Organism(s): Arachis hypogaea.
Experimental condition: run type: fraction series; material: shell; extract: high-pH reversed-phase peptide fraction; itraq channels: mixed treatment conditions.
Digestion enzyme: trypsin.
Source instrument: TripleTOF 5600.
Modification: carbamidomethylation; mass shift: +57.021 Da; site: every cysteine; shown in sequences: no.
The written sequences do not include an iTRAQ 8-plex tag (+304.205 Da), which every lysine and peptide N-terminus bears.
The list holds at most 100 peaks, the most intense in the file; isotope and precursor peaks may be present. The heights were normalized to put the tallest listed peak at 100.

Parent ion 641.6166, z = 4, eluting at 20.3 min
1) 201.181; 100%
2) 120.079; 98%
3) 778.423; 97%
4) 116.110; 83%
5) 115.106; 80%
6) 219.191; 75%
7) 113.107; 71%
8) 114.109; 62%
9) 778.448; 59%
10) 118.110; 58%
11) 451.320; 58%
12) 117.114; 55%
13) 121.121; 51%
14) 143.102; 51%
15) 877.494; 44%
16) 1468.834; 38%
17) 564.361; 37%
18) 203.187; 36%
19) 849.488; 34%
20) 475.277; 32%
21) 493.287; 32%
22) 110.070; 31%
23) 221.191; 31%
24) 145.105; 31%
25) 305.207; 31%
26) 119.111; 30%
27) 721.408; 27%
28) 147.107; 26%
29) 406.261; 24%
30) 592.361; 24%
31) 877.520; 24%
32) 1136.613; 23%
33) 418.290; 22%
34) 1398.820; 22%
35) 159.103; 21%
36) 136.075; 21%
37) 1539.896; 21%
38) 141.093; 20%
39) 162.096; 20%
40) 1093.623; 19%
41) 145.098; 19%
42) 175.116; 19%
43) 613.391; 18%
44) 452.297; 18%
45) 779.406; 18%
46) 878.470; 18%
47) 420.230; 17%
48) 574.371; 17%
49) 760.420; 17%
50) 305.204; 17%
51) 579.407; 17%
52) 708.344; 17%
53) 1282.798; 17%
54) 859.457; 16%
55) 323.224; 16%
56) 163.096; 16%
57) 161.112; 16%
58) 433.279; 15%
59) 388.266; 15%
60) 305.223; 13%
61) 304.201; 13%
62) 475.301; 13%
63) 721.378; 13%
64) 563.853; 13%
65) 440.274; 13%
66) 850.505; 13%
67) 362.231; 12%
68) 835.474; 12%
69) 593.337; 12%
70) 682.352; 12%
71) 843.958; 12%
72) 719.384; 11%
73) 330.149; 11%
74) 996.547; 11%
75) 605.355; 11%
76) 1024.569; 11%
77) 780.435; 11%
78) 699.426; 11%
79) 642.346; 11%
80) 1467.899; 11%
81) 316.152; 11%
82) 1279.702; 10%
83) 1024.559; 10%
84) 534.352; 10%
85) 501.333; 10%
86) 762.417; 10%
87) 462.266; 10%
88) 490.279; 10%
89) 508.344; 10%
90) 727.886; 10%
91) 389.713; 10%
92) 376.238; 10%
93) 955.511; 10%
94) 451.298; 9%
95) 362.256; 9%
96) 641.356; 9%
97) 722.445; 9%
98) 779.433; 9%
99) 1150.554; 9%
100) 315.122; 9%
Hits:
- TSVEGVFAAGDVQDKK (near certain, 99%)
Chemical formula: C92[13C]21H187N28[15N]3O35
Error: -1.9 ppm
Share of listed intensity explained: 42%
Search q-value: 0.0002
From protein: Thioredoxin reductase (Ahy_Scaffold1g107240, A0A444WV29)
Position in protein: 322-337
Taxon: Arachis hypogaea
Measured neutral mass: 2562.437 Da
Fragment ions: 113.107 (reporter ion), 114.109 (reporter ion), 115.106 (reporter ion), 116.110 (reporter ion), 117.114 (reporter ion), 118.110 (reporter ion), 119.111 (reporter ion), 121.121 (reporter ion), 316.152 (int. SVE), 376.238 (y4 3+), 406.261 (b1), 451.320 (y1), 475.277 (b2-H2O), 493.287 (b2), 563.853 (y4 2+), 564.361 (a3), 592.361 (b3), 613.391 (y5 2+), 699.426 (y7 2+), 721.408 (b4), 760.420 (b5-H2O), 778.423 (b5), 779.433 (b5 iso1), 835.474 (y10-NH3 2+), 877.494 (b6), 1024.559 (b7), 1468.834 (y8), 1539.896 (y9)